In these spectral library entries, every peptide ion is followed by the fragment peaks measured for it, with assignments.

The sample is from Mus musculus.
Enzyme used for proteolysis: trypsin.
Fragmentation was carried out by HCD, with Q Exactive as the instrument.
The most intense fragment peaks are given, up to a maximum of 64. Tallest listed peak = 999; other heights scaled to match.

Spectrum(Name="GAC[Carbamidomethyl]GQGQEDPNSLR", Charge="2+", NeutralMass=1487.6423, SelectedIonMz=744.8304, peaks=[(107.967, 289), (110.072, 158), (110.971, 78), (133.043, 599, "immonium C(cam)"), (138.976, 86), (143.732, 77), (167.055, 319), (169.052, 125), (175.119, 117, "y1"), (198.415, 78), (289.095, 101, "b3"), (299.063, 649), (301.059, 511), (346.115, 115, "b4"), (359.028, 127), (361.026, 177), (362.026, 284), (370.687, 80), (397.986, 98), (417.034, 106), (586.329, 999, "y5"), (695.722, 99), (701.358, 126, "y6"), (737.948, 104), (830.394, 315, "y7"), (1015.473, 456, "y9"), (1045.456, 101), (1200.552, 306, "y11")])
Chance of being right: 99%

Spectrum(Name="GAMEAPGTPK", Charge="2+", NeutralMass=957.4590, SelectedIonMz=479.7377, peaks=[(101.071, 149, "a2"), (101.152, 72), (102.055, 67, "immonium E"), (104.053, 999, "immonium M"), (110.072, 99), (120.081, 589), (129.066, 61, "b2"), (129.102, 774, "y1-18"), (130.085, 80, "y1-17"), (131.118, 116), (136.076, 129), (143.081, 111), (147.113, 497, "y1"), (170.552, 58), (176.502, 67), (191.084, 85), (214.086, 328), (233.095, 214, "int(ME-28)"), (244.165, 325, "y2"), (261.090, 235, "int(ME)"), (276.155, 70), (340.198, 75), (354.045, 66), (363.798, 82), (443.822, 131), (461.834, 86), (499.288, 533, "y5"), (564.811, 86), (570.325, 439, "y6"), (612.309, 90), (662.335, 126), (699.364, 309, "y7"), (741.346, 142), (830.402, 92, "y8")])
Chance of being right: 99%

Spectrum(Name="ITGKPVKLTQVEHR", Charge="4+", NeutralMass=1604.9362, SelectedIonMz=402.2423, peaks=[(110.072, 73, "immonium H"), (120.081, 74), (129.102, 999), (142.123, 47), (157.134, 66), (159.076, 34), (161.097, 33), (164.054, 32), (169.134, 74), (175.119, 189, "y1"), (186.123, 165), (187.144, 59, "a2"), (197.127, 43, "b2-18"), (215.140, 50, "b2"), (233.737, 29), (239.092, 53), (295.103, 61), (312.178, 140, "y2"), (383.847, 47), (438.306, 58, "int(PVKL)"), (441.220, 52, "y3"), (459.757, 37), (474.195, 52), (498.291, 64, "y13^3"), (498.626, 133), (505.211, 33), (505.792, 53, "y8^2"), (506.286, 37), (540.290, 147, "y4"), (603.851, 333, "y10^2"), (611.372, 35), (769.385, 52, "y6"), (770.395, 66), (792.873, 37), (882.475, 49, "y7"), (959.457, 44)])
Chance of being right: 99%

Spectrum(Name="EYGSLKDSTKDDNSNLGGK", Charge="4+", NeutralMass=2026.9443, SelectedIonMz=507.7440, peaks=[(102.056, 73, "a1"), (107.050, 38), (110.072, 102), (117.066, 122), (127.087, 145), (129.102, 999, "y1-18"), (129.112, 37), (130.086, 142, "y1-17"), (136.076, 485, "immonium Y"), (147.113, 175, "y1"), (155.081, 102), (175.120, 30), (186.124, 38, "y2-18"), (202.084, 96, "int(NS)"), (204.135, 170, "y2"), (226.119, 79), (227.618, 80), (242.186, 32, "int(LK)"), (247.108, 719), (258.145, 34, "int(GSL)"), (261.156, 670, "y3"), (265.118, 179, "a2"), (275.102, 207, "b2-18"), (283.625, 32), (370.687, 87), (374.240, 200, "y4"), (401.142, 68), (419.157, 86, "b4-18"), (420.996, 39), (428.857, 34), (446.867, 30), (471.256, 111, "y5-17"), (487.903, 44), (488.286, 35, "y5"), (488.576, 33), (502.255, 35), (502.753, 46), (504.242, 31), (558.287, 47, "y6-17"), (561.931, 107), (566.265, 32, "y11-17^2"), (567.940, 160), (568.601, 41), (573.614, 198), (574.274, 40), (575.316, 49, "y6"), (579.285, 209, "y17^3"), (601.272, 42), (618.802, 29), (634.306, 33), (643.310, 39), (647.321, 33), (648.321, 35), (661.294, 135, "b12-18^2"), (667.296, 91, "y13-17^2"), (675.804, 85, "y13^2"), (683.335, 145), (689.353, 86, "y7"), (718.317, 41, "b13-18^2"), (731.345, 94, "y14-17^2"), (739.844, 37, "y14^2"), (740.365, 33), (775.351, 35, "b7-18"), (1856.759, 32)])
Chance of being right: 99%